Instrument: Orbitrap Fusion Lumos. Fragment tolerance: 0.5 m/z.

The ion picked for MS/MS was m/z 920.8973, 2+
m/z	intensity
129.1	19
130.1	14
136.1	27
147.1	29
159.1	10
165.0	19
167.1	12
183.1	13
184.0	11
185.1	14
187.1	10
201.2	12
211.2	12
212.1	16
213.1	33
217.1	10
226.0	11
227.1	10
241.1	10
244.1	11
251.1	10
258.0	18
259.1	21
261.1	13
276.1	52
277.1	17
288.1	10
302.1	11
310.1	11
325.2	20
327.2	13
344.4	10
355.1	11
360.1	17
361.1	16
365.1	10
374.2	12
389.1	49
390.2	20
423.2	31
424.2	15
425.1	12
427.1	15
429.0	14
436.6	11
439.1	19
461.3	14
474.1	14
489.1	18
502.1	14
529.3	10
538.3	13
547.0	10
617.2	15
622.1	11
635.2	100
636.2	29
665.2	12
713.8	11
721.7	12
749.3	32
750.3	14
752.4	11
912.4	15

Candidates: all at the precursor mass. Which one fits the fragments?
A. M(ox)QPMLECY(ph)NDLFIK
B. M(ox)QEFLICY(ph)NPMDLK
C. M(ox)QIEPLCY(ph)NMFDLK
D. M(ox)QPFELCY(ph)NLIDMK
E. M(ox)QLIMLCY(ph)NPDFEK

E = M(ox)QLIMLCY(ph)NPDFEK. Number of matched b and y ions: 5 for A, 3 for B, 3 for C, 3 for D and 8 for E.

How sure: probable
Other contenders: MQLIM(ox)LCY(ph)NPDFEK (unlikely)
Explained peaks under the best match:
m/z 147.1: y1
m/z 258.0: b2-H2O or y2-H2O
m/z 259.1: b2-NH3 or y2-NH3
m/z 276.1: y2 or b2
m/z 389.1: b3
m/z 423.2: y3
m/z 502.1: b4
m/z 538.3: y4
m/z 617.2: y5-H2O
m/z 635.2: y5
m/z 636.2: y5 iso1
m/z 749.3: y6
m/z 750.3: y6 iso1